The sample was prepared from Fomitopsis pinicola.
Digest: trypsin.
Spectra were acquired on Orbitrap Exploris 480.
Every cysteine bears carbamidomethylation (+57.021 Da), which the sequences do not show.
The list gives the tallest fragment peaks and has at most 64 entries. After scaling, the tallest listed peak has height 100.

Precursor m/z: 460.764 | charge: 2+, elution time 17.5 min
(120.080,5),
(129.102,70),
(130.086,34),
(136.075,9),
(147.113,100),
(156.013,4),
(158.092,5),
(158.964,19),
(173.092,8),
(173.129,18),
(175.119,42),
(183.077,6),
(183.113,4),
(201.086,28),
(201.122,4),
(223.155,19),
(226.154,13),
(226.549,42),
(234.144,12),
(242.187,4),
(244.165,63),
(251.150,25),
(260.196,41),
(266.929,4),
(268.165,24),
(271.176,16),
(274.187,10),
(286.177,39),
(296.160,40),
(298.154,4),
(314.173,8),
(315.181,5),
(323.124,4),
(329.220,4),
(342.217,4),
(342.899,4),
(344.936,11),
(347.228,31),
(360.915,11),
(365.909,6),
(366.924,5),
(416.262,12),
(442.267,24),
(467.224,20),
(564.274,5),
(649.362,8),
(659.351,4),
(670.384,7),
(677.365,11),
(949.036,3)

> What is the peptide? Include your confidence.
HLSEPIPK [very high]

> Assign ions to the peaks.
| m/z | ion |
|---|---|
| 147.113 | y1 |
| 244.165 | y2 |
| 670.384 | y6 |
| 251.150 | b2 |
| 467.224 | b4 |
| 564.274 | b5 |
| 677.365 | b6 |
| 129.102 | y1-18 |
| 130.086 | y1-17 |
| 226.154 | y2-18 |
| 659.351 | b6-18 |
| 223.155 | a2 |
| 649.362 | a6 |

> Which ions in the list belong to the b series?
b2, b4, b5 and b6.

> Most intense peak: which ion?
m/z 147.113 is y1: the last residue (K), charge 1+.